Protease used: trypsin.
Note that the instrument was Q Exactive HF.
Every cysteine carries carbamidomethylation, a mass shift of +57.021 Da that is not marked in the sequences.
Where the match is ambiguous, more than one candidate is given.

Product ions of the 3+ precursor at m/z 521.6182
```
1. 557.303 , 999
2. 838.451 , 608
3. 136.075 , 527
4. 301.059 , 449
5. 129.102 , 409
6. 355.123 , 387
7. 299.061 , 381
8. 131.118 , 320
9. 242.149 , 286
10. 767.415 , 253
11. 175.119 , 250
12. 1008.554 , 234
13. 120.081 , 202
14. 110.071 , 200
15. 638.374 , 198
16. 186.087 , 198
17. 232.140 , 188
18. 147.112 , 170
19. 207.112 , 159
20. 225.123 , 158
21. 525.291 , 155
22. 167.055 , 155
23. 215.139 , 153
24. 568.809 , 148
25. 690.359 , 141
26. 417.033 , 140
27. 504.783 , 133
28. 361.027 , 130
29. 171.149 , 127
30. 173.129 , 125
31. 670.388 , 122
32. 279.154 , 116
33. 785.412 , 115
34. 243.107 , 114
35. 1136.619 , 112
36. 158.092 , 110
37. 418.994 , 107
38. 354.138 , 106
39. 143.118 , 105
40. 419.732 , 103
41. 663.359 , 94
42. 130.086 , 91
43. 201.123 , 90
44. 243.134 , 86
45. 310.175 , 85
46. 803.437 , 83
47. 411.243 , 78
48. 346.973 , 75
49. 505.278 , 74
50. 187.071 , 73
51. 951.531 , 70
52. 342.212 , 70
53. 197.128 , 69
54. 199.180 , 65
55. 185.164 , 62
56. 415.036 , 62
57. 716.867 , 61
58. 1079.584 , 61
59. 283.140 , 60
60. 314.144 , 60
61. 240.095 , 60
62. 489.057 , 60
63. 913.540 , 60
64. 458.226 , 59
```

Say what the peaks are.
y1 +R at 175.119, y3 +HV at 411.243, y4 +N at 525.291, y5 +L at 638.374, y6 +E at 767.415, y7 +A at 838.451, y7++ at 419.732, y8 +I at 951.531, y9 +G at 1008.554, y9++ at 504.783, y10 +A at 1079.584, y11 +G at 1136.619, y11++ at 568.809, b2 +LQ at 242.149, y1-NH3 at 158.092, y14-NH3++ at 716.867, b2-NH3 at 225.123, internal GAG at 186.087, internal NAG at 243.107, internal QNA at 314.144, Imm-H at 110.071

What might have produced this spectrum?
LQNAGAGIAELNHVR
Posterior probability: 99%